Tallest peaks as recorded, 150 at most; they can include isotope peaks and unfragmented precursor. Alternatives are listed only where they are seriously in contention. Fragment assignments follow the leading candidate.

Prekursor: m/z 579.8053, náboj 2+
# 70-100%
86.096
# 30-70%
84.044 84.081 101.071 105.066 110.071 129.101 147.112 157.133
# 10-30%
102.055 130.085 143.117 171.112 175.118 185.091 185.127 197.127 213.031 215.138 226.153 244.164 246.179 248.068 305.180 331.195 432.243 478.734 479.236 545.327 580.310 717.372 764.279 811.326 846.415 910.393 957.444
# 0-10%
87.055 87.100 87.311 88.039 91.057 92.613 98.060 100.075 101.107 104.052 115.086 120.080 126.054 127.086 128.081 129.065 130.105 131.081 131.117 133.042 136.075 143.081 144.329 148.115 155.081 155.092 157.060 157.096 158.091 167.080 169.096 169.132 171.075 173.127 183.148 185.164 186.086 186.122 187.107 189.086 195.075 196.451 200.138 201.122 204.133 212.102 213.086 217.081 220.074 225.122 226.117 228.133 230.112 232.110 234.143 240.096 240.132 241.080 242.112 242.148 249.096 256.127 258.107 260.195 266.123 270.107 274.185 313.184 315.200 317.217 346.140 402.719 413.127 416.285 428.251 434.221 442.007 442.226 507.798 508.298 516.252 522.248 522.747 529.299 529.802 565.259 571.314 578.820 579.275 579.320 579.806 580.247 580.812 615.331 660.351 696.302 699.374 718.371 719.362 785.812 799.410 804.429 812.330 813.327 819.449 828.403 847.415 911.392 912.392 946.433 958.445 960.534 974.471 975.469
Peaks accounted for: 84.044 [imm. E-H2O], 84.081 [imm. K-NH3], 86.096 [imm. L/I], 87.100 [imm. L/I iso1], 88.039 [imm. D], 101.071 [imm. Q], 101.107 [imm. K], 102.055 [imm. E], 129.101 [y1-H2O], 130.085 [y1-NH3], 130.105 [y1-H2O iso1], 147.112 [y1], 148.115 [y1 iso1], 157.133 [a2], 185.127 [b2], 226.153 [y2-H2O], 244.164 [y2], 313.184 [b3], 331.195 [y3], 432.243 [y4], 442.226 [b4], 478.734 [y9-H2O(2+)], 479.236 [y9-H2O(2+) iso1], 545.327 [y5], 660.351 [y6], 717.372 [y7], 718.371 [y7 iso1], 828.403 [b8], 846.415 [y8], 847.415 [y8 iso1], 957.444 [y9-NH3], 958.445 [y9-NH3 iso1], 974.471 [y9], 975.469 [y9 iso1]
Proposed peptides:
- ALQEGDLTSPK, confident, 99%
Modifications: none
Elemental formula: C49H83N13O19
Calculated mass: 1157.5928 Da
Intensity explained: 47%
Bond coverage: 9 of 10
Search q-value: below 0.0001
From protein: Exocyst complex component 1 (EXOC1, A0A671TT04)
Organism: Sparus aurata
Measured neutral mass: 1157.596 Da
Order not shown by the fragments: A1-L2

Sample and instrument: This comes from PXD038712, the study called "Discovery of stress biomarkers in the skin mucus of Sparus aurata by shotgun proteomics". Origin (species): Sparus aurata. The peptides result from digestion with trypsin. The instrument was Q Exactive.